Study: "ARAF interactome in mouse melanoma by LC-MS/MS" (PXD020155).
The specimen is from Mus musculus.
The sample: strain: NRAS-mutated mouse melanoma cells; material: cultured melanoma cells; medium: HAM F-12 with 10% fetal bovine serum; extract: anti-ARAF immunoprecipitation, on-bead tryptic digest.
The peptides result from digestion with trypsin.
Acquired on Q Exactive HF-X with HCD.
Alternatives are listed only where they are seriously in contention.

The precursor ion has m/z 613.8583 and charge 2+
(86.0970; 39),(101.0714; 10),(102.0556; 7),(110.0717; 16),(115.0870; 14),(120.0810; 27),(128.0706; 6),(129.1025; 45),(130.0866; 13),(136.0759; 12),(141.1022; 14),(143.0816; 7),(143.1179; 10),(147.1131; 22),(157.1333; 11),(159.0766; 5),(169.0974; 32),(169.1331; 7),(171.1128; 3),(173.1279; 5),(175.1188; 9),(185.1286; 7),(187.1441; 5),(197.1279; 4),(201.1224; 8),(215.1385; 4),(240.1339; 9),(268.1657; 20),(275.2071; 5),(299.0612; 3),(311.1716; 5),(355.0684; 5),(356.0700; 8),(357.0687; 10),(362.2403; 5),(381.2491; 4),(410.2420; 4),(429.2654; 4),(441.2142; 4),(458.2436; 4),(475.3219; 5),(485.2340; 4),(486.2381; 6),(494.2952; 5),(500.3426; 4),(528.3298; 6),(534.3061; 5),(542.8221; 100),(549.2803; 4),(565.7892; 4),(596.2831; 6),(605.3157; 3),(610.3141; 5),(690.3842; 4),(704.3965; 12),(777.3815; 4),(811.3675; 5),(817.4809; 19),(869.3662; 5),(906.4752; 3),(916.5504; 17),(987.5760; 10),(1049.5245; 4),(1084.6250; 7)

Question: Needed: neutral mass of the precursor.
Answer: Mass (neutral) 1225.702 Da, computed as (m/z − 1.00728) × 2.

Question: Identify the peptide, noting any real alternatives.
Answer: AAPAVLNDISKK
Probability: 99%
Other candidates: -

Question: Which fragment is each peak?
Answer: L/I immonium 86.0970; a2+ 115.0870; y1-H2O+ 129.1025; y1-NH3+ 130.0866; internal AP-CO 141.1022; b2+ 143.0816; internal AV-CO 143.1179; y1+ 147.1131; internal AP 169.0974; internal AV 171.1128; internal IS-CO 173.1279; internal IS 201.1224; b3+ 240.1339; internal PAV 268.1657; y2+ 275.2071; b4+ 311.1716; y3+ 362.2403; internal PAVL 381.2491; b5+ 410.2420; y4+ 475.3219; y9++ 494.2952; y10-NH3++ 534.3061; y10++ 542.8221; y6+ 704.3965; y7+ 817.4809; y8+ 916.5504; y9+ 987.5760; y10+ 1084.6250

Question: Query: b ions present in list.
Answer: b2, b3, b4 and b5.

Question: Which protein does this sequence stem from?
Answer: Protein PRRC2C (Prrc2c, Q3TLH4), residues 1949 to 1960.

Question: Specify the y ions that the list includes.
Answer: y1, y2, y3, y4, y6, y7, y8, y9 and y10.